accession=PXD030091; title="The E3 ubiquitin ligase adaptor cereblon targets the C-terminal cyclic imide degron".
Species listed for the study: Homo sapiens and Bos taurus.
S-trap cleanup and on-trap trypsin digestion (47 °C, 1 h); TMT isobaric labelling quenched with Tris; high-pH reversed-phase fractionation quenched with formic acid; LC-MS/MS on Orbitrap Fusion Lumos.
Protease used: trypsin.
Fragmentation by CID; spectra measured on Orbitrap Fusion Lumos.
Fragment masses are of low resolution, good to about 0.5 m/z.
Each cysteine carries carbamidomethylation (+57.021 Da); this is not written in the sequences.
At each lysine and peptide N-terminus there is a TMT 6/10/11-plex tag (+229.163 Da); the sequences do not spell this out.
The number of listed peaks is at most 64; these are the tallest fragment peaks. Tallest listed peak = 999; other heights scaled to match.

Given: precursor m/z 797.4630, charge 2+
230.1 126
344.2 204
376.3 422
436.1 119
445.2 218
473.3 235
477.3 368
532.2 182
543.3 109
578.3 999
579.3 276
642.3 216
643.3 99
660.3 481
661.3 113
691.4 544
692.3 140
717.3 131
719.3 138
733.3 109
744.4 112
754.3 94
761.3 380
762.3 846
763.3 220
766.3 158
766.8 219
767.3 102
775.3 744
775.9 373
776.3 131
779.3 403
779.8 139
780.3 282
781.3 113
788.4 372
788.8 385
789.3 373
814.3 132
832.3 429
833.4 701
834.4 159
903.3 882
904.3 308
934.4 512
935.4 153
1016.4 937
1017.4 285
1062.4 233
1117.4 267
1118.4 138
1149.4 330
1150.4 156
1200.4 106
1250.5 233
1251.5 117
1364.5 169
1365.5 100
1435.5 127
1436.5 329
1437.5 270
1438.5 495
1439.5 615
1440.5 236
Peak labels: 376.3 [y1 +K]; 477.3 [y2 +T]; 578.3 [y3 +T]; 691.4 [y4 +I]; 762.3 [y5 +A]; 833.4 [y6 +A]; 934.4 [y7 +T]; 1149.4 [y9 +SQ]; 1250.5 [y10 +T]; 344.2 [b1 +N]; 445.2 [b2 +T]; 532.2 [b3 +S]; 660.3 [b4 +Q]; 761.3 [b5 +T]; 832.3 [b6 +A]; 903.3 [b7 +A]; 1016.4 [b8 +I]; 1117.4 [b9 +T]; 642.3 [b4-18]; 814.3 [b6-18]; 1200.4 [b10-18]; 733.3 [a5]; 744.4 [y5-18 or b5-17]; 788.8 [p-18^2]; 789.3 [p-17^2]; 579.3 [y3 isotope]; 643.3 [b4-18 isotope]; 661.3 [b4 isotope]; 692.3 [y4 isotope]; 763.3 [y5 isotope]; 834.4 [y6 isotope]; 904.3 [b7 isotope]; 935.4 [y7 isotope]; 1017.4 [b8 isotope]; 1118.4 [b9 isotope]; 1150.4 [y9 isotope]; 1251.5 [y10 isotope]
Matches:
  NTSQTAAITTK: 0.99
Chemical formula: C62[13C]8H122N16[15N]2O23
Theoretical neutral mass: 1592.9139 Da
Precursor mass error: -1.6 ppm
Bonds covered: 10 of 10
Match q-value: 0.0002
Species: Homo sapiens
Precursor neutral mass: 1592.911 Da